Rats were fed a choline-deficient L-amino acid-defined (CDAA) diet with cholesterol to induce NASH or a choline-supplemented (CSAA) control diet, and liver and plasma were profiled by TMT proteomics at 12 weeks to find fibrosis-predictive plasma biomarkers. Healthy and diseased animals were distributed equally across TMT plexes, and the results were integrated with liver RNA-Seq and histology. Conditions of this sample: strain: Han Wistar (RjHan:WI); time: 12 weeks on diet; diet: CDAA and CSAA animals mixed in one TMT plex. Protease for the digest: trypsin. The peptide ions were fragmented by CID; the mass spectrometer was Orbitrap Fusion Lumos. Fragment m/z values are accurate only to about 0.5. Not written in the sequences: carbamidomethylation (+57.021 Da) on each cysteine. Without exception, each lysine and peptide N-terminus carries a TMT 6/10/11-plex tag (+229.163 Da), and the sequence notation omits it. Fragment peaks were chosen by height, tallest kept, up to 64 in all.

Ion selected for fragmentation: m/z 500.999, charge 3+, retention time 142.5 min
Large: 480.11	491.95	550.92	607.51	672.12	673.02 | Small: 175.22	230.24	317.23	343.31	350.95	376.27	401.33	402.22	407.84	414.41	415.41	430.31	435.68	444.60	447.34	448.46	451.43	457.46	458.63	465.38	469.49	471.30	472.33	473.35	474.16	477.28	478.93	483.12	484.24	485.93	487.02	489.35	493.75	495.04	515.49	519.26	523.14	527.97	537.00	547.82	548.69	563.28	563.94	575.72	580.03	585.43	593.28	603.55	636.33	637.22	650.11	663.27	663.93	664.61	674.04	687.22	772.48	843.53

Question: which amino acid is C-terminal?
R, arginine.

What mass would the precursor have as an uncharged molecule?
The value is 1499.975 Da, the product of (m/z − 1.00728) and 3.

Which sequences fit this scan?
IKESLALLR
Match confidence: 0.99

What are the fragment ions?
175.22,y1+
585.43,y5+
580.03,y8++
343.31,b1+
415.41,b3++
458.63,b4++
515.49,b5++
550.92,b6++
607.51,b7++
663.93,b8++
495.04,p-H2O+++

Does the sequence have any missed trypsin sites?
Missed cleavages: 1; C-terminal to K2.

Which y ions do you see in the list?
y1, y5 and y8.

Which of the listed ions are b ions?
b1, b3, b4, b5, b6, b7 and b8.